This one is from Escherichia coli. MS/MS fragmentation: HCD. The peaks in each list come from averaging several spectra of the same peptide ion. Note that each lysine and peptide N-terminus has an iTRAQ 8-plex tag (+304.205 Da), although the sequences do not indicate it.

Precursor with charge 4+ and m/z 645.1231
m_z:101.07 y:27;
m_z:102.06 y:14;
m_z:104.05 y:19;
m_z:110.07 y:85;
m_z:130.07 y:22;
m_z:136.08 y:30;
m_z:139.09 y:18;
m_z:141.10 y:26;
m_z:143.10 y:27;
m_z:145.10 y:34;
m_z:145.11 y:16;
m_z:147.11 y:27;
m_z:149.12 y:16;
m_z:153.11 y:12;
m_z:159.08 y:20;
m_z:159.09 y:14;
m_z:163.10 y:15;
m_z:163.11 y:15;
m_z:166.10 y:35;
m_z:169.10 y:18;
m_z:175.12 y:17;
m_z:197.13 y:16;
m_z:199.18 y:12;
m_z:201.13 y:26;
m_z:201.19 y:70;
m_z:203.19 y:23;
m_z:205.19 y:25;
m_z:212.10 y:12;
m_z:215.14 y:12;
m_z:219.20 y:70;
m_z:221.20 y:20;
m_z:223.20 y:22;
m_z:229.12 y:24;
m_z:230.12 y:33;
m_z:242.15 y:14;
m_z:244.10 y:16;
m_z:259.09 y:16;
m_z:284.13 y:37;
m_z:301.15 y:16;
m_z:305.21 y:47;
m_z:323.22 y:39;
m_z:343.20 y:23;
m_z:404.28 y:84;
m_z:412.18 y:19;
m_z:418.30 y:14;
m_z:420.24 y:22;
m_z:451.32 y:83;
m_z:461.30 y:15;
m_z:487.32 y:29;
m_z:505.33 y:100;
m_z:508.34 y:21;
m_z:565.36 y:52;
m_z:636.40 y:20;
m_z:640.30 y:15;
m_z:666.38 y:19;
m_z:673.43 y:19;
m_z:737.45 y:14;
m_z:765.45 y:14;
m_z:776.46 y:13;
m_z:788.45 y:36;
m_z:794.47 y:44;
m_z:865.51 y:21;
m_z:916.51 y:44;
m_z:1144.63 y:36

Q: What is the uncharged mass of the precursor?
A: The value is 2576.463 Da, the product of (m/z − 1.00728) and 4.

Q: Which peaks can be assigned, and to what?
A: 451.32: y1 +K; 565.36: y2 +N; 636.40: y3 +A; 737.45: y4 +T; 794.47: y5 +G; 865.51: y6 +A; 404.28: b1 +V; 505.33: b2 +T; 673.43: b4 +PA; 788.45: b5 +D; 916.51: b6 +Q; 1144.63: b8 +ID; 776.46: y5-H2O; 487.32: b2-H2O; 212.10: internal TGA-H2O; 230.12: internal TGA; 242.15: internal GAL; 284.13: internal PAD; 301.15: internal AGTA; 343.20: internal ITGA; 412.18: internal PADQ; 640.30: internal PADQID; 101.07: imm Q; 305.21: cleaved tag

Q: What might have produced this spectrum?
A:
#1 VTPADQIDIITGALAGTANK, very strong, 99%

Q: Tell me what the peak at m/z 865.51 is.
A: The signal at m/z 865.51 corresponds to y6, namely the last 6 residues (AGTANK), charge 1+.